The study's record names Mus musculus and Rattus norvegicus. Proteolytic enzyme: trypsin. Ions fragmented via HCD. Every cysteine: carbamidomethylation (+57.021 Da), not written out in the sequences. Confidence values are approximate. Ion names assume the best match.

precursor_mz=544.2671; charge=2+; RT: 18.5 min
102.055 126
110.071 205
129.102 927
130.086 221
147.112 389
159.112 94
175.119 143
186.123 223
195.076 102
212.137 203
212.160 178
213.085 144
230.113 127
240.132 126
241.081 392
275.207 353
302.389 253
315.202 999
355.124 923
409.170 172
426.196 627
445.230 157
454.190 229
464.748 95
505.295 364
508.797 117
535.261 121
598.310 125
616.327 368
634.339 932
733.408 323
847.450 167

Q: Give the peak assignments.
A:
634.339,y5
129.102,y1-H2O
355.124,b3
426.196,a4
241.081,b2
147.112,y1
616.327,y5-H2O
505.295,y4
275.207,y2
733.408,y6
454.190,b4
130.086,y1-NH3
847.450,y7
213.085,a2
102.055,immonium E
535.261,precursor-H2O++

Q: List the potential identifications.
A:
1. (-17.03)-QENVETEKK	99%

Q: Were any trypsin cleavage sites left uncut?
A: After K8; 1 in total.

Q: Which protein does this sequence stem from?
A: Kinesin heavy chain isoform 5C (Kif5c, P28738, Mus musculus), residues 215 to 223 (shared; other genes: 3).

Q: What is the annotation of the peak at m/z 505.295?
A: It is y4 at m/z 505.295: the last 4 residues (TEKK), charge 1+.